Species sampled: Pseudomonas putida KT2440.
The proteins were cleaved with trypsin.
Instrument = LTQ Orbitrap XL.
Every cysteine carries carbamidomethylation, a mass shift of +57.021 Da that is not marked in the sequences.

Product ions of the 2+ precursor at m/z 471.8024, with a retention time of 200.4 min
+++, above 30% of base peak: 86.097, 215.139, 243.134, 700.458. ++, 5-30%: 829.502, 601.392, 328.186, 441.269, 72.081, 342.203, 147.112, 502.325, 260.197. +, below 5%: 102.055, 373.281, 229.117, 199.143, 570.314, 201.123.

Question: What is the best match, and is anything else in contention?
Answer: LEVVELIK
Probability correct: 90%

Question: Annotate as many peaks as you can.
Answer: 72.081: imm(V) | 86.097: imm(L/I) | 102.055: imm(E) | 147.112: y1+ | 199.143: internal VV | 201.123: internal EV-CO | 215.139: a2+ | 229.117: internal EV | 243.134: b2+ | 260.197: y2+ | 328.186: internal EVV | 342.203: b3+ | 373.281: y3+ | 441.269: b4+ | 502.325: y4+ | 570.314: b5+ | 601.392: y5+ | 700.458: y6+ | 829.502: y7+